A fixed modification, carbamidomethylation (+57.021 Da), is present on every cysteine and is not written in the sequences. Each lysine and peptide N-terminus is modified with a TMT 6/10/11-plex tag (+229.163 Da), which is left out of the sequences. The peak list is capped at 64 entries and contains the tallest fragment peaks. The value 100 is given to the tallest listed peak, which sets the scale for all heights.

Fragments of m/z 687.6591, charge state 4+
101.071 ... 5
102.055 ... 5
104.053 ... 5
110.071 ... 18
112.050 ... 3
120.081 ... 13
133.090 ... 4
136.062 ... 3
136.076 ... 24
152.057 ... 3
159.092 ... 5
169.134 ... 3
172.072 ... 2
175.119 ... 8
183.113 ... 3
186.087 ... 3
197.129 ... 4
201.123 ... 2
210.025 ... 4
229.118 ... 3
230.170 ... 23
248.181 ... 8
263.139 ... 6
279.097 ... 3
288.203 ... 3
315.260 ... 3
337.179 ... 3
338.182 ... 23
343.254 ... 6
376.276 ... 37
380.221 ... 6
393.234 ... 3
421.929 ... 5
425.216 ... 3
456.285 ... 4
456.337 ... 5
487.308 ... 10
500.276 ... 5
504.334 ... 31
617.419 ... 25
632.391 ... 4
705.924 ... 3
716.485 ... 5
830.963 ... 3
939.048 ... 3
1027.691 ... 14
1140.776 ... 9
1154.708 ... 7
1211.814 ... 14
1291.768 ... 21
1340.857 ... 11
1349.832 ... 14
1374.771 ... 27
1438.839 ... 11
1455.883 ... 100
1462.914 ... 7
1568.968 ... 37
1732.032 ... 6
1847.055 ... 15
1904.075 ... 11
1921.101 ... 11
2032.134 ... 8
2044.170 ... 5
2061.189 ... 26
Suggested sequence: IIVKDLAEDLYDGQVLQK
Conf.: 99%
Lower-ranked matches: none
Mods: only the fixed ones | Molecular formula: C117[13C]12H214N25[15N]3O36 | Calculated mass: 2746.6089 Da | Matched intensity: 59% | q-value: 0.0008 | Measured neutral mass: 2746.607 Da | Residues whose order the peaks leave open: V3-D5
Identified fragments: 376.276 (y1), 504.334 (y2), 617.419 (y3), 716.485 (y4), 343.254 (b1), 456.337 (b2), 1027.691 (b5), 1140.776 (b6), 1211.814 (b7), 1340.857 (b8), 1455.883 (b9), 1568.968 (b10), 1732.032 (b11), 1847.055 (b12), 1904.075 (b13), 2032.134 (b14), 487.308 (y2-NH3), 315.260 (a1), 186.087 (GQ internal), 201.123 (DL-CO internal), 229.118 (DL internal), 279.097 (YD internal), 101.071 (imm(Q)), 102.055 (imm(E)), 136.076 (imm(Y)), 230.170 (intact tag)

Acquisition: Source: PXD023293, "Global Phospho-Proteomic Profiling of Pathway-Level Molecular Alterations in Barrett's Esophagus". organism=Homo sapiens. Sample conditions: material: esophageal biopsy; multiplexed: Barrett's esophagus, paired adjacent normal and non-Barrett's control biopsies. The digest was prepared with trypsin. The mass spectrometer used for acquisition was Q Exactive HF-X. The peak lists were processed by MaxQuant, which moves fragments of known charge to their 1+ m/z.